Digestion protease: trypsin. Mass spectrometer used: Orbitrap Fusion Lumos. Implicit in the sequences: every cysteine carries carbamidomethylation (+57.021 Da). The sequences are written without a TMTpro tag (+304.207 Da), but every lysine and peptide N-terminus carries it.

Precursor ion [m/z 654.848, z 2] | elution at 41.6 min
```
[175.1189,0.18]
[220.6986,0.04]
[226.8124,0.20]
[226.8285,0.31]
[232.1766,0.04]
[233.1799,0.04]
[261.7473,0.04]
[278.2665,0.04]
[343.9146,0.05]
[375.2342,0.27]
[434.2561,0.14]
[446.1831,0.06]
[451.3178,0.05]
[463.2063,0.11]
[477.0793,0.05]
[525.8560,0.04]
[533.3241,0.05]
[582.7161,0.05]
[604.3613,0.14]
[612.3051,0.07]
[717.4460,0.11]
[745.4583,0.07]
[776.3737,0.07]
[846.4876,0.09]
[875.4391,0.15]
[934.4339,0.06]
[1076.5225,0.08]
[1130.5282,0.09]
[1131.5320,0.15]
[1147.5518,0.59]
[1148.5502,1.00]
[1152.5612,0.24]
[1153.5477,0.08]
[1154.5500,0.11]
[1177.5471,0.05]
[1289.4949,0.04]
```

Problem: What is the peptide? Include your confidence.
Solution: EVAIECQR, 99%

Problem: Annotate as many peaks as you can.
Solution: 175.12 (y1), 434.26 (b1), 446.18 (y3-NH3), 463.21 (y3), 533.32 (b2), 604.36 (b3), 717.45 (b4), 776.37 (y6), 846.49 (b5), 875.44 (y7)

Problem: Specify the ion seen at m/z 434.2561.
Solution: m/z 434.2561: b1, the first residue (E), charge 1+.